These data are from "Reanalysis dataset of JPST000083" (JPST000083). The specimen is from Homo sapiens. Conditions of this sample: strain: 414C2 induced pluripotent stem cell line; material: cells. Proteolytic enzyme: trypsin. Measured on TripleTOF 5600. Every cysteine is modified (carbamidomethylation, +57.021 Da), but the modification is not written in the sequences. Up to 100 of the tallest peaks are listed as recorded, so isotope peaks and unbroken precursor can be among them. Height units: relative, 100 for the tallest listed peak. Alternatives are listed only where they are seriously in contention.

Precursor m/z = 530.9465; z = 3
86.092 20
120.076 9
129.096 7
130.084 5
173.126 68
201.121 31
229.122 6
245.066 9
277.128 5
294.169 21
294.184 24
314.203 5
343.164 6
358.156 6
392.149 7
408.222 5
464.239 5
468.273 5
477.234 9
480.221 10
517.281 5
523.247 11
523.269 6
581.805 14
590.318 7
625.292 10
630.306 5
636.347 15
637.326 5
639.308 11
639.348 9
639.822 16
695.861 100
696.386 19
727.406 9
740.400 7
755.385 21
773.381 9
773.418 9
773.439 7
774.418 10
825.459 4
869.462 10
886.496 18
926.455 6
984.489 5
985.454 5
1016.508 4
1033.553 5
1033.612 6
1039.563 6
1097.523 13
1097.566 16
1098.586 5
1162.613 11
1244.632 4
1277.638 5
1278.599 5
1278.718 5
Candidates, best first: {"SIIDEFLHINDFK": "firm"}
Mods: none; Elemental formula: C74H111N17O22; Theoretical neutral mass: 1589.8090 Da; Precursor mass error: +5.5 ppm; Explained intensity: 59%; Cleavages seen: 9 of 12; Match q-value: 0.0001; Protein's organism: Homo sapiens; Observed mass: 1589.818 Da
Fragment matches:
ion	m/z
y1-NH3	130.084
a2	173.126
b2	201.121
int ID	229.122
y2	294.184
b3	314.203
int IND	343.164
int DEF	392.149
y11+++	464.239
int HIND	480.221
y8++	517.281
y4	523.247
y9++	581.805
y10-H2O++	630.306
y5	636.347
y10++	639.308
y11++	695.861
y6-H2O	755.385
y6	773.381
y7-NH3	869.462
y7	886.496
y8-NH3	1016.508
y8	1033.553
y9	1162.613
y10	1277.638